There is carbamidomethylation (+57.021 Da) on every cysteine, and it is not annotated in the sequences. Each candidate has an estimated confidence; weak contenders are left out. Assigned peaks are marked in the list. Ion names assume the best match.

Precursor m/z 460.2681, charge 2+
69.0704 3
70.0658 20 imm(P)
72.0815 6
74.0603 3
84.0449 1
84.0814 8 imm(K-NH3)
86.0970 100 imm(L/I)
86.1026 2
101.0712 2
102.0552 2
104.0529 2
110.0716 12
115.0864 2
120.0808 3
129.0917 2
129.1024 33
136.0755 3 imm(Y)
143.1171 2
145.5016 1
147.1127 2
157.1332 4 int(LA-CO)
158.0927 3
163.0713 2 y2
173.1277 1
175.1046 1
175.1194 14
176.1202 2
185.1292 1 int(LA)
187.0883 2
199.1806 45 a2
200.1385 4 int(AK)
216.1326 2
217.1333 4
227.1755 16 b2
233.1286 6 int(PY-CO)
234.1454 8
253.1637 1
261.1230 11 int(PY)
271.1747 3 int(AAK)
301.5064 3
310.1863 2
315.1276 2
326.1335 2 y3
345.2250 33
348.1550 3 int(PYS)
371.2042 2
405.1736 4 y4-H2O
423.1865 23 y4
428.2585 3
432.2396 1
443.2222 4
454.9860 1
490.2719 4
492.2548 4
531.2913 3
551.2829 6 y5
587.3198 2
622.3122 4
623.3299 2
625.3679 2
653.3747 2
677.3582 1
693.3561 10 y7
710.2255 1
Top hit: ILAAKPYSG (near certain)
Modified residues: none; Intensity explained: 59%; From protein: Transcription elongation factor GreA (greA, A0ABY6IAR0); Protein positions: 157-165; Observed mass: 918.522 Da

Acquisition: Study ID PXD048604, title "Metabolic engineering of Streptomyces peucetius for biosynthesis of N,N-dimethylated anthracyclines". The material is from Streptomyces peucetius subsp. caesius. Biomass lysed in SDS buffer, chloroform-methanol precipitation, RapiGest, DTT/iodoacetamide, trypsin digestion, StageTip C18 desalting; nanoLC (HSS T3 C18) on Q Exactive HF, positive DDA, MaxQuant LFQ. Digestion enzyme: trypsin. Setup: Q Exactive HF, HCD.